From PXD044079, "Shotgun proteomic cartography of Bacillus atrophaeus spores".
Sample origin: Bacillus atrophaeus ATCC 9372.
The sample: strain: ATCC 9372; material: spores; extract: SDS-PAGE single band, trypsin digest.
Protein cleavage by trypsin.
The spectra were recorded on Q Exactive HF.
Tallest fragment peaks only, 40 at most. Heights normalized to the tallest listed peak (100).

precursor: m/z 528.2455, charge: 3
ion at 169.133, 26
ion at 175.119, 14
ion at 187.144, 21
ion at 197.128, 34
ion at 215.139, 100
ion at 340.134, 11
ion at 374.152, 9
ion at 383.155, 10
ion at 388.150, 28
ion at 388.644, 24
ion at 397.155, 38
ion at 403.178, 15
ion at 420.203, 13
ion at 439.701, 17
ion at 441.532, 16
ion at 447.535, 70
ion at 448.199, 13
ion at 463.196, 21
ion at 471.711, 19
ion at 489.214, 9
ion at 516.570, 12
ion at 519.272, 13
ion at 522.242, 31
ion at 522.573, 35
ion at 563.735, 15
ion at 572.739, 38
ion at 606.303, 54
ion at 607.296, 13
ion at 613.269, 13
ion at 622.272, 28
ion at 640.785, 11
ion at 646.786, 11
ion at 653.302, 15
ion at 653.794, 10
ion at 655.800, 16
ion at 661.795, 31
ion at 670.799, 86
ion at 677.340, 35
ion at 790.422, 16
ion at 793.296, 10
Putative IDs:
- ELPVSDNIASVNMR with a calcium ion in place of two protons (+37.947 Da) (unlocalised)	90%
From protein: Oxalate decarboxylase (BATR1942_14555, A0ABN3ZFJ5); Residues: 72-85; Neutral mass: 1581.715 Da
Peak labels: 169.13 (internal PV-CO), 175.12 (y1), 197.13 (internal PV), 215.14 (a2), 403.18 (y3-NH3), 420.20 (y3), 447.54 (y12^3), 519.27 (y4), 522.24 (precursor-H2O^3), 522.57 (precursor-NH3^3), 563.74 (y10-H2O^2), 572.74 (y10^2), 606.30 (y5), 613.27 (y11-H2O^2), 622.27 (y11^2), 661.80 (y12-H2O^2), 670.80 (y12^2), 677.34 (y6), 790.42 (y7), 793.30 (b7)